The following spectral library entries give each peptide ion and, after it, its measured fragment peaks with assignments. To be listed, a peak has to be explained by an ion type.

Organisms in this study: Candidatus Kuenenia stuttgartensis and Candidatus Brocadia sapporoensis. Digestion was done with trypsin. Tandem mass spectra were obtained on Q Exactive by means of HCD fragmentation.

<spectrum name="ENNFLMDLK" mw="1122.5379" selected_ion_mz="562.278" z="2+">
<mass>84.045 84.082 86.097 87.056 88.040 102.056 104.054 120.081 129.103 130.087 147.113 201.124 217.137 219.081 226.083 229.119 233.166 234.124 242.187 244.094 245.133 247.076 260.198 261.161 262.120 340.127 360.160 375.229 487.195 506.267 619.353 766.421</mass>
<intensity>0.342 0.270 1.000 0.088 0.045 0.230 0.126 0.466 0.395 0.148 0.344 0.111 0.072 0.039 0.176 0.058 0.058 0.055 0.062 0.078 0.042 0.063 0.419 0.041 0.052 0.206 0.156 0.132 0.047 0.201 0.141 0.053</intensity>
<ion>"immonium E-H2O" "immonium K-NH3" "immonium L/I" "immonium N" "immonium D" "a1" "immonium M" "immonium F" "y1-H2O" "y1-NH3" "y1" "DL-CO internal" "LM-CO internal" "MD-CO internal" "b2-H2O" "DL internal" "FL-CO internal" "NF-CO internal" "y2-H2O" "b2" "LM internal" "MD internal" "y2" "FL internal" "NF internal" "b3-H2O" "LMD internal" "y3" "b4-H2O" "y4" "y5" "y6"</ion>
</spectrum>
Est. probability: 99%